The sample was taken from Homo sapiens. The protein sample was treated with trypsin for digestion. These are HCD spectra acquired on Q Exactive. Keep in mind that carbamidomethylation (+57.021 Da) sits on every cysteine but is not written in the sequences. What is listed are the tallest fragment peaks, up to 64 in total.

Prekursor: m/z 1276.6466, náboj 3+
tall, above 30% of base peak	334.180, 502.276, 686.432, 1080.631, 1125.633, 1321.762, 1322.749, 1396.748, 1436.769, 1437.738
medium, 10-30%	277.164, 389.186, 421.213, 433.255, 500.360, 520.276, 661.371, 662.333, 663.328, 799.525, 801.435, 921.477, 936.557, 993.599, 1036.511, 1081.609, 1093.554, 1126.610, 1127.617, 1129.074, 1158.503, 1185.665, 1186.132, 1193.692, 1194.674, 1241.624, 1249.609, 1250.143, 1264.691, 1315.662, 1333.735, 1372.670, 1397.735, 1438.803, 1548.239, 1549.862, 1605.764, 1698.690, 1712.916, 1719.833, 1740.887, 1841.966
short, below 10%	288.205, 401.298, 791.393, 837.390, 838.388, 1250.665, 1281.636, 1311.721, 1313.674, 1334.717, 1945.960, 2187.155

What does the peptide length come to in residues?
It contains 35 residues.

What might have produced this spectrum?
  GYLVSVDGYMNMQLANTEEYIDGALSGHLGEVLIR | very high

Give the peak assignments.
334.180  b(3)
1321.762  y(13)
1080.631  y(10)
1436.769  y(14)
1437.738  y(26)²⁺
686.432  y(6)
993.599  y(9)
1193.692  y(11)
1712.916  y(16)
1129.074  y(21)²⁺
1549.862  y(15)
936.557  y(8)
1093.554  y(20)²⁺
520.276  b(5)
1841.966  y(17)
500.360  y(4)
661.371  y(13)²⁺
921.477  y(17)²⁺
288.205  y(2)
791.393  b(8)

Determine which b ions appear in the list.
b3, b5 and b8.

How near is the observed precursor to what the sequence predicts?
With a calculated m/z of 1276.6255, the error comes to +16.5 ppm.

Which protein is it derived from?
Small nuclear ribonucleoprotein F (SNRPF, P62306), residues 31 to 65.

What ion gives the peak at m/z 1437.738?
That's y(26)²⁺ at m/z 1437.738, in other words the last 26 residues (MNMQLANTEEYIDGALSGHLGEVLIR), charge 2+.